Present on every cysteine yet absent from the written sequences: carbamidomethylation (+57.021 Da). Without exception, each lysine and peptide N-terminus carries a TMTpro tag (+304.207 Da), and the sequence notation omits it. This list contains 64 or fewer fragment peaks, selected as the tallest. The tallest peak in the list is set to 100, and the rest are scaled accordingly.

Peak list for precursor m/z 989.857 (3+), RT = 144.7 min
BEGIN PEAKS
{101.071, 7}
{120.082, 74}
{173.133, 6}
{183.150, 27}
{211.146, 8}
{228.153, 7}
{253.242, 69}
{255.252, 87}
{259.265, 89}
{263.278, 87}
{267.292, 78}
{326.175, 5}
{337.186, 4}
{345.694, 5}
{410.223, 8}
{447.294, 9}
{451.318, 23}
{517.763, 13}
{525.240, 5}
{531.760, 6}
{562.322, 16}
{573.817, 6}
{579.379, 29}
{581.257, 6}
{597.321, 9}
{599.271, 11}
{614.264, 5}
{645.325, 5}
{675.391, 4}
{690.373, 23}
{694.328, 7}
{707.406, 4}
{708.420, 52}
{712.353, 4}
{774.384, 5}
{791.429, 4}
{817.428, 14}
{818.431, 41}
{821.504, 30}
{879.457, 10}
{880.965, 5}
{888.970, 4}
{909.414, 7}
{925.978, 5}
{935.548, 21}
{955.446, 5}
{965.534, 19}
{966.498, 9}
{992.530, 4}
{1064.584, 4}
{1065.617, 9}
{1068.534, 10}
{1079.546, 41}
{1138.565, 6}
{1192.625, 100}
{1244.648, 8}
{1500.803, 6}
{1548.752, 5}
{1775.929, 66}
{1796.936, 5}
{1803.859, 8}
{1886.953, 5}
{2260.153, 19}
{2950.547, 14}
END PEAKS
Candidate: AADQQFNLPIDEGSLENLEQK
Chance of being right: 99%
PTMs: only the fixed ones
Molecular formula: C117[13C]14H209N29[15N]4O44
Monoisotopic mass: 2966.5482 Da
Intensity explained: 47%
Bond coverage: 12 of 20
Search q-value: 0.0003
Measured neutral mass: 2966.549 Da
Residues the ladder does not order: A1-A2, F6-N7, P9-L15
Fragment annotation: Imm-Q 101.071; Imm-F 120.082; int LP-CO 183.150; int LP 211.146; b2+ 447.294; y1+ 451.318; b3+ 562.322; y2+ 579.379; b4+ 690.373; y3+ 708.420; b5+ 818.431; y4+ 821.504; y13-H2O++ 879.457; y5+ 935.548; y6+ 1064.584; b7+ 1079.546; b8+ 1192.625; y11-NH3+ 1548.752; y13+ 1775.929; b15-NH3+ 1886.953; b18+ 2260.153

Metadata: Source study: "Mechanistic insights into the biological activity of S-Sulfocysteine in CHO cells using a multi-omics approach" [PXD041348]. Origin (species): Cricetulus griseus. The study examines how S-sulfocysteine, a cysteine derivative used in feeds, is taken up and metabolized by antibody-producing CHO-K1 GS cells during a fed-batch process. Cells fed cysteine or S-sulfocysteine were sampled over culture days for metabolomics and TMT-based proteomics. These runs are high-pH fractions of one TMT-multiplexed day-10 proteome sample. The sample: run type: fraction series; strain: CHO-K1 GS; material: cells; extract: tryptic peptides, high pH reversed-phase fraction; fraction: fraction 2. Protein digestion was performed with trypsin. For these measurements the instrument was timsTOF Pro.